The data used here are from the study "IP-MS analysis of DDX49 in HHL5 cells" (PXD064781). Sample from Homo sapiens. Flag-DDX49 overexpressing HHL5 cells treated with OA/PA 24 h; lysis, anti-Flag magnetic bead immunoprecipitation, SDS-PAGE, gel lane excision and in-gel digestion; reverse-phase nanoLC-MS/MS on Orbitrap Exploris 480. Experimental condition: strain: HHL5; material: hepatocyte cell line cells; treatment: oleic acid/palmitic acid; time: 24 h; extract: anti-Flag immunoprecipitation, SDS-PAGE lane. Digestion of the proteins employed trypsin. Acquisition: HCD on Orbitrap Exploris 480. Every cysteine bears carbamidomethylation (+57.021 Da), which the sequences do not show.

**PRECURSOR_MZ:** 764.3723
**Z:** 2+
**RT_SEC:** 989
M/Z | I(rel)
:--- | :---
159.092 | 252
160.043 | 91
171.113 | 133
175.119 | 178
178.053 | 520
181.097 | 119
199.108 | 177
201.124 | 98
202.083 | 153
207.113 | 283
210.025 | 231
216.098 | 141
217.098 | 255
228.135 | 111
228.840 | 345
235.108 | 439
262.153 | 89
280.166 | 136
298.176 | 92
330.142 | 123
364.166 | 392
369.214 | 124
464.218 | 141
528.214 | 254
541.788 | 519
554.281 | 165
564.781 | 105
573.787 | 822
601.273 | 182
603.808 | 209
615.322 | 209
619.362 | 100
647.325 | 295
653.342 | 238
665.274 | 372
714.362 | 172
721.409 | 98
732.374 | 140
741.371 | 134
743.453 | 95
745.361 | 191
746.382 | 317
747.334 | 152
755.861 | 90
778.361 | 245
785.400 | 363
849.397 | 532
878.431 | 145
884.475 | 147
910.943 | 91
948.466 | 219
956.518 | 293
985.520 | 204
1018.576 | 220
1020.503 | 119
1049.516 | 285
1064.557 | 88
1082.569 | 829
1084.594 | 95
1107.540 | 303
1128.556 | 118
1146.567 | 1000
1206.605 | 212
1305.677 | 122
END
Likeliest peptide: FSFPTVALHSM[Oxidation]M[Oxidation]K
Posterior probability: 99%
Modified residues: oxidation on M11 and oxidation on M12
Formula: C69H106N16O19S2
Calculated monoisotopic mass: 1526.7262 Da
From protein: Probable ATP-dependent RNA helicase DDX49 (DDX49, Q9Y6V7)
Location: 271-283
Labelled peaks: y10 1146.57 | y10-CH4SO 1082.57 | y10++ 573.79 | y7 849.40 | y10-CH4SO++ 541.79 | b2 235.11 | b3-H2O 364.17 | y5 665.27 | y7-CH4SO 785.40 | y11++ 647.33 | y9 1049.52 | a2 207.11 | b2-H2O 217.10 | y4 528.21 | y6 778.36 | y8 948.47 | y11-CH4SO++ 615.32 | y9-CH4SO 985.52 | y5-CH4SO 601.27 | y6-CH4SO 714.36 | y4-CH4SO 464.22 | b7-H2O 732.37 | PTV-H2O internal 280.17 | PTVA internal 369.21 | y10-H2O 1128.56 | y10-H2O++ 564.78 | PTV internal 298.18 | parent-NH3++ 755.86